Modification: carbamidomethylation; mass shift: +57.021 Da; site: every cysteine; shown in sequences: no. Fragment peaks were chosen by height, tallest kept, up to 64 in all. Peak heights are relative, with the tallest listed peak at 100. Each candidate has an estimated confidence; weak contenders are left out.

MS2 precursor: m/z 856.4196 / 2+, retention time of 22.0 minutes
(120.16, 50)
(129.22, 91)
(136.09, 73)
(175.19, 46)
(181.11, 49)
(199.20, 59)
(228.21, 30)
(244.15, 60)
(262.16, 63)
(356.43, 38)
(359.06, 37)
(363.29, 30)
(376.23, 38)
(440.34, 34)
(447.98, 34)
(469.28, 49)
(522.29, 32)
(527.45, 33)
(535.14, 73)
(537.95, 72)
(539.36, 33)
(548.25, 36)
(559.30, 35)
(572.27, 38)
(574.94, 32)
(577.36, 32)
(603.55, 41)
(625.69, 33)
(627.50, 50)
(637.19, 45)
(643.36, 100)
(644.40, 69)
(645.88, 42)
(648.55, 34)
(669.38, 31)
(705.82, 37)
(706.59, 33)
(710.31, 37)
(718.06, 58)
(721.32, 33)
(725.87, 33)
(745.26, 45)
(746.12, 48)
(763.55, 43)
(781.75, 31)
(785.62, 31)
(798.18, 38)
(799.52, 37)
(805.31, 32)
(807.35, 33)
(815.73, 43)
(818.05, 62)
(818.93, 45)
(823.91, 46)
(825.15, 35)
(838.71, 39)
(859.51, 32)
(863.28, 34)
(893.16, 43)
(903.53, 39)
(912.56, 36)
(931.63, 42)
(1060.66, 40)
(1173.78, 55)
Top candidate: NM(+15.99)NYLEVNDNTIKK
P(correct): 99%
PTMs: oxidation on M2; Formula: C72H118N20O26S; Calculated mass: 1710.8247 Da; Precursor mass error: -0.0 ppm; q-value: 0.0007; Protein match: Periplasmic chaperone PpiD (ppiD, P57550); Location: 107-120; Precursor neutral mass: 1710.825 Da; Stretches of unproven order: V7-D9, N10-K14
Assigned peaks: 136.09 Imm-Y, 262.16 b2+, 244.15 b2-H2O+, 1173.78 y10+, 931.63 y8+, 603.55 y5+, 1060.66 y9+, 376.23 b3+, 799.52 y13++, 539.36 b4+

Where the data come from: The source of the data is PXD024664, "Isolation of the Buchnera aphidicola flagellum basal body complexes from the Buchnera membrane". This sample is of Buchnera aphidicola str. APS (Acyrthosiphon pisum) origin. Conditions of this sample: strain: APS (symbiont of Acyrthosiphon pisum); material: Buchnera cells isolated from pea aphids; host: Acyrthosiphon pisum line LSR1, 4th instar. Enzyme: trypsin. Source instrument: Orbitrap Fusion. Fragment masses are of low resolution, good to about 0.5 m/z.